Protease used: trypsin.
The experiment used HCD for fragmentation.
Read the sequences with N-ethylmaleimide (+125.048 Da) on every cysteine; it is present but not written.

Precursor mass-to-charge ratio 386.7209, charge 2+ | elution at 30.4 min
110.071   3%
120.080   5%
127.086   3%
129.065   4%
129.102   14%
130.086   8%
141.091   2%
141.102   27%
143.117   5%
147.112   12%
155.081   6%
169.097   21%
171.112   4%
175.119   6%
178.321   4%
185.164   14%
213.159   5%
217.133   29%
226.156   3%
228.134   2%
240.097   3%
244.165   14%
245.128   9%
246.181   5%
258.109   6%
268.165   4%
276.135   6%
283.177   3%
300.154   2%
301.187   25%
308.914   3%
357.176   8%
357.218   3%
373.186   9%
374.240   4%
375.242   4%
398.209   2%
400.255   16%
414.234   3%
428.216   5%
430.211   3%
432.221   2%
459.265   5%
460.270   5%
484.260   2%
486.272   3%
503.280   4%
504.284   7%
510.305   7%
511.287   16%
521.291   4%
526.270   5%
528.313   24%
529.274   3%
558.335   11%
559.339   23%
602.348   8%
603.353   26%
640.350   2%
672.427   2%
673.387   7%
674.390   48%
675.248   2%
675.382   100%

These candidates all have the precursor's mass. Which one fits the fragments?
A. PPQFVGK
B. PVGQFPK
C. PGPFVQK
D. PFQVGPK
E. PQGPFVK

The peptide is PFQVGPK (D). Matched b and y ions by option: 2 for A, 4 for B, 4 for C, 9 for D and 3 for E.

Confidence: 99%
Peak identities:
- imm F, 120.08
- internal-GP-CO, 127.09
- y1-H2O, 129.10
- y1-NH3, 130.09
- y1, 147.11
- internal-GP, 155.08
- a2, 217.13
- y2-H2O, 226.16
- internal-QV, 228.13
- y2, 244.17
- b2, 245.13
- internal-FQ, 276.14
- y3-H2O, 283.18
- y3, 301.19
- b3, 373.19
- y4, 400.26
- internal-FQVG, 432.22
- y5-NH3, 511.29
- y5, 528.31
- b5, 529.27
- y6, 675.38